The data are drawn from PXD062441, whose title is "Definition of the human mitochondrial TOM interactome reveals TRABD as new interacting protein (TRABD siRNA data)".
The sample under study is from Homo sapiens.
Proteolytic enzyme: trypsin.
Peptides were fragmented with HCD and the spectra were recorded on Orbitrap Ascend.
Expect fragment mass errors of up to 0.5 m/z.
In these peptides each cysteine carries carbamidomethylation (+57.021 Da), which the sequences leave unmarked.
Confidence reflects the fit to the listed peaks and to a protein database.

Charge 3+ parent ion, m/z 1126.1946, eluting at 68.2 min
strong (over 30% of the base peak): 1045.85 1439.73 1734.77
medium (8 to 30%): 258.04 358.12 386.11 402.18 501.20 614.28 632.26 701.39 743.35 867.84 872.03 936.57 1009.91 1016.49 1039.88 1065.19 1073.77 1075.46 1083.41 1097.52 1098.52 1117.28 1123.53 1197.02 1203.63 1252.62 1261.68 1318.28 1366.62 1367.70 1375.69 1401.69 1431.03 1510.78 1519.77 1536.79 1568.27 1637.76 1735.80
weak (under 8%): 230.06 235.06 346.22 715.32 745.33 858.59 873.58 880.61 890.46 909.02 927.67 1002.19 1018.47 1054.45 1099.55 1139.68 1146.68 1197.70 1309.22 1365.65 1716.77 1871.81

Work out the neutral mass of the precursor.
3375.562 Da, i.e. (m/z − 1.00728) × 3.

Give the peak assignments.
mz,ion
402.18,y3
614.28,y5-18
632.26,y5
745.33,y6
858.59,y7
867.84,y16^2
927.67,y17-18^2
936.57,y17^2
1009.91,y18^2
1018.47,y8
1045.85,y27^3
1065.19,y19-18^2
1073.77,y19^2
1075.46,y9
1123.53,y20^2
1146.68,y10
1197.02,y21^2
1203.63,y11
1252.62,y22-18^2
1261.68,y22^2
1309.22,y23-18^2
1318.28,y23^2
1366.62,y12
1367.70,y12 M+1
1375.69,y24^2
1439.73,y25^2
1510.78,y26-18^2
1519.77,y26^2
1536.79,y14
1568.27,y27^2
1637.76,y15
1716.77,y16-18
1734.77,y16
1735.80,y16 M+1
1871.81,y17

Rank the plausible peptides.
AGLPCQDLEFVQFHPTGIYGAGCLITEGCR(+10) - 0.99

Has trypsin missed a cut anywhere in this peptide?
Zero missed sites.